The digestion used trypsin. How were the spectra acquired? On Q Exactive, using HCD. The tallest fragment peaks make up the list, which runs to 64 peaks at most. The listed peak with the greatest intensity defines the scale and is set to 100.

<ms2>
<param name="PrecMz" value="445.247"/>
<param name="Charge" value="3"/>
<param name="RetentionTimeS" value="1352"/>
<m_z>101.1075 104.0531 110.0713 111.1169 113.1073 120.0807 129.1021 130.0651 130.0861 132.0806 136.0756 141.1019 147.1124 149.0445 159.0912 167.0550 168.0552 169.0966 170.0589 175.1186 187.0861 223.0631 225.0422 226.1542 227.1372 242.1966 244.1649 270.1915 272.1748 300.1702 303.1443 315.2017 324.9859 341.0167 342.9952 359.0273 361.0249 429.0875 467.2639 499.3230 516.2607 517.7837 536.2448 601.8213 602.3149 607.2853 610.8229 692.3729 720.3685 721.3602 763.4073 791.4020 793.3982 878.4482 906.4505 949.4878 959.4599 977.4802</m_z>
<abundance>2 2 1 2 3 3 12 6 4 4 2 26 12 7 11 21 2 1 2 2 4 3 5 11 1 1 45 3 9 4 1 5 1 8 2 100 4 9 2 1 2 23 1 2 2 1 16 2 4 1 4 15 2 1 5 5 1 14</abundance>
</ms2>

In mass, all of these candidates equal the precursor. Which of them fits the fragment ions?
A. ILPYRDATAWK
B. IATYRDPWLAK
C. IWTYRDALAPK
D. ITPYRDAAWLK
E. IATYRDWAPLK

C - IWTYRDALAPK. Count the b and y ions that match: 2 for A, 3 for B, 9 for C, 2 for D and 5 for E.

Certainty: high
Assignments: 244.1649 -> y2 | 517.7837 -> y9++ | 610.8229 -> y10++ | 129.1021 -> y1-H2O | 147.1124 -> y1 | 159.0912 -> W immonium | 226.1542 -> y2-H2O | 272.1748 -> a2 | 906.4505 -> b7 | 315.2017 -> y3 | 300.1702 -> b2 | 130.0861 -> y1-NH3 | 602.3149 -> y10-NH3++ | 136.0756 -> Y immonium | 601.8213 -> y10-H2O++ | 101.1075 -> K immonium | 467.2639 -> y8++ | 878.4482 -> a7 | 499.3230 -> y5 | 536.2448 -> TYRD internal | 227.1372 -> y2-NH3